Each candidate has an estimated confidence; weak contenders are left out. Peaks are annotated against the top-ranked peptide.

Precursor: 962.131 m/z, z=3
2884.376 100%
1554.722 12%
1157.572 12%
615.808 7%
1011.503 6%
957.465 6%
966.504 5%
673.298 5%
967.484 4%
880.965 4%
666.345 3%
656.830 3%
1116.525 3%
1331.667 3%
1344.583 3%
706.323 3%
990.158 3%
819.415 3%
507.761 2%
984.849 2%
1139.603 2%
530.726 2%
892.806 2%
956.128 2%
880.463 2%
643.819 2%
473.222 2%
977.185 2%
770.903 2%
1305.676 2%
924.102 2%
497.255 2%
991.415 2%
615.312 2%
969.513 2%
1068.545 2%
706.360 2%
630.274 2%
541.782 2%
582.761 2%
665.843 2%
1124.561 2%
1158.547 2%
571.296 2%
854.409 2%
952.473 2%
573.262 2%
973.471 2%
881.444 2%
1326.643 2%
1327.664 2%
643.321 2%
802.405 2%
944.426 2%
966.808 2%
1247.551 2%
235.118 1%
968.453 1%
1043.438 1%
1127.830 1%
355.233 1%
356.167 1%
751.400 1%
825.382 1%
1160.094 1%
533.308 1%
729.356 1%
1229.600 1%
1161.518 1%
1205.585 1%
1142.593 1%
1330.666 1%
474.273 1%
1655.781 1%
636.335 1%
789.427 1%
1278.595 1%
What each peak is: 2884.376 is p, 1554.722 is y14, 1011.503 is b8, 656.830 is b11-H2O++, 1344.583 is y12, 706.323 is y6, 819.415 is b14++, 956.128 is p-H2O+++, 880.463 is b7, 770.903 is b13++, 497.255 is b8-H2O++, 615.312 is b10++, 665.843 is b11++, 944.426 is y8, 1247.551 is y11, 235.118 is b2, 825.382 is y7-H2O, 729.356 is y13++, 1229.600 is b10, 1330.666 is b11, 1655.781 is y15
Match: HPLQYQLMFATPLPSTDTHPEMMAK - 0.90
Modified residues: none
Chemical formula: C129H198N32O37S3
Theoretical neutral mass: 2883.3758 Da
Share of listed intensity explained: 54%
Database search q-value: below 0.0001
From protein: TetR-family transcriptional regulator (CCNA_02424, A0A0H3C918)
Position in protein: 97-121
Species: Caulobacter vibrioides
Observed mass: 2883.371 Da

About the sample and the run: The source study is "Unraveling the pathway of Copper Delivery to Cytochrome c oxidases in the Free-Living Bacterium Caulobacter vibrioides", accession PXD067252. The sample was sourced from Caulobacter vibrioides NA1000. Conditions of this sample: strain: NA1000; material: whole cells. The enzyme used for digestion was trypsin. Measured on timsTOF Pro.